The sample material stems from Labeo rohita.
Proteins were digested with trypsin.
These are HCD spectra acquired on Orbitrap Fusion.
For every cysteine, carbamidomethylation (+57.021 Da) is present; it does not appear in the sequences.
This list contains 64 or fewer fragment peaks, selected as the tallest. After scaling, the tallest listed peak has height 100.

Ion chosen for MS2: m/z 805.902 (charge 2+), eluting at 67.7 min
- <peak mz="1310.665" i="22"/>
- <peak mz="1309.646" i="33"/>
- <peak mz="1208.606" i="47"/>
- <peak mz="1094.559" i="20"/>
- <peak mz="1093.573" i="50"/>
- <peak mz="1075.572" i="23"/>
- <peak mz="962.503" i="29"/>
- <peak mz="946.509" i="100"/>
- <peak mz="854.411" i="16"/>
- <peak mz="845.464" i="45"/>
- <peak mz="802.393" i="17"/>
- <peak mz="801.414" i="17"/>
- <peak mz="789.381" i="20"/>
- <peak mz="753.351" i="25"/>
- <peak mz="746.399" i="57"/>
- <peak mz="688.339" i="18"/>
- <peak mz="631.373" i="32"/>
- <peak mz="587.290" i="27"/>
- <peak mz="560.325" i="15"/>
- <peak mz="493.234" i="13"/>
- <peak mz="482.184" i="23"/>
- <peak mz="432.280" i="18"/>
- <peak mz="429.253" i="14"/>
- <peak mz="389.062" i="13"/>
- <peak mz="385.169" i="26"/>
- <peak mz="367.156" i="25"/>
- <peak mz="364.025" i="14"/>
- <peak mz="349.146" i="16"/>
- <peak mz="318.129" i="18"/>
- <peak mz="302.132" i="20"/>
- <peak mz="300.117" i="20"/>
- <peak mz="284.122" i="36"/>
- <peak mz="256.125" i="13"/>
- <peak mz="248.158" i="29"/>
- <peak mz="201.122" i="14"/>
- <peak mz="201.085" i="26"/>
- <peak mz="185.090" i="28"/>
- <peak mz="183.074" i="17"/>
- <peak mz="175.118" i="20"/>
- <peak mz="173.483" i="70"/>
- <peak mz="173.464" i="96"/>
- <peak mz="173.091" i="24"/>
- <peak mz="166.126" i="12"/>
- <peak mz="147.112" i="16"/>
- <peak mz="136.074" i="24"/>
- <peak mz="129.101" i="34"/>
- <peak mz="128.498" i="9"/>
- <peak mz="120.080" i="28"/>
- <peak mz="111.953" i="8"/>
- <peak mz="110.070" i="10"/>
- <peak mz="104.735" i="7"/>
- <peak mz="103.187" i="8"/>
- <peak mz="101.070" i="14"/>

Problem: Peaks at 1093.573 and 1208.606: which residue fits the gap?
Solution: Gap of 115.033 observed, consistent with residue mass 115.027 for aspartate (D).

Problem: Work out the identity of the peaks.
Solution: 147.112 -> y1 +K | 248.158 -> y2 +T | 432.280 -> y4 +AL | 631.373 -> y6 +AQ | 746.399 -> y7 +D | 845.464 -> y8 +V | 946.509 -> y9 +T | 1093.573 -> y10 +F | 1208.606 -> y11 +D | 1309.646 -> y12 +T | 201.085 -> b2 +EA | 302.132 -> b3 +T | 129.101 -> y1-H2O | 1075.572 -> y10-H2O | 183.074 -> b2-H2O | 284.122 -> b3-H2O | 385.169 -> b4-H2O | 173.091 -> a2 | 201.122 -> int TV | 300.117 -> int TTD-H2O | 318.129 -> int TTD | 101.070 -> imm(Q) | 120.080 -> imm(F)

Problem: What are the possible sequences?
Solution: EATTDFTVDAQALTK
How sure: secure
Close rivals: n/a